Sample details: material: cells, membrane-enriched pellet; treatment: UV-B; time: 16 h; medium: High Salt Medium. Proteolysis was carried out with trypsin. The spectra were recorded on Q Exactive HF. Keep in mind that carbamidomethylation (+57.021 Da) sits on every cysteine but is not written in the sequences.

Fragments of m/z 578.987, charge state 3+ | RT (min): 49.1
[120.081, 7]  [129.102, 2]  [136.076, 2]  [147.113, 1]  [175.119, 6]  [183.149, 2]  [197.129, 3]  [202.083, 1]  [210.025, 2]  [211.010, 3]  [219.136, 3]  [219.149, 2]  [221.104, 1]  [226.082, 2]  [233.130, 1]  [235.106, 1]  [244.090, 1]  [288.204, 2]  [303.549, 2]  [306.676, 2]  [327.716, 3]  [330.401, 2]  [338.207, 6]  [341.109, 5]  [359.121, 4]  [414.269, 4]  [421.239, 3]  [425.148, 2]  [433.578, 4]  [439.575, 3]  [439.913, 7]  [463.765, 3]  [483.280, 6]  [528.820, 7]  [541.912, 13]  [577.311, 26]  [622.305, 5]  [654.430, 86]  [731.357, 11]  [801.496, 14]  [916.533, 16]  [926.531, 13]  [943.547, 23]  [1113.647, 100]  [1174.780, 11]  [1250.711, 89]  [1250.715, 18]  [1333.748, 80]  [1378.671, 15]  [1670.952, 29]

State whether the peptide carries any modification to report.
Yes, as follows: cyclisation to pyroglutamate on the N-terminus and oxidation on M4.

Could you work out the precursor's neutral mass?
1733.939 Da, calculated as (m/z − 1.00728) × 3.

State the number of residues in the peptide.
The peptide has 15 residues.

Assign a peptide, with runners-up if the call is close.
#1 (pyro)-QIIM(ox)HGLPIRPAFSR	near certain, 99%

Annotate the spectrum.
175.12 [y1], 577.31 [y5], 943.55 [y8], 528.82 [y9(2+)], 1113.65 [y10], 1250.71 [y11], 338.21 [b3], 622.31 [b5], 463.77 [y8-NH3(2+)], 1333.75 [y12-CH4SO], 197.13 [a2], 235.11 [int FS], 120.08 [imm. F]

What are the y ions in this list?
y1, y5, y8, y9, y10 and y11.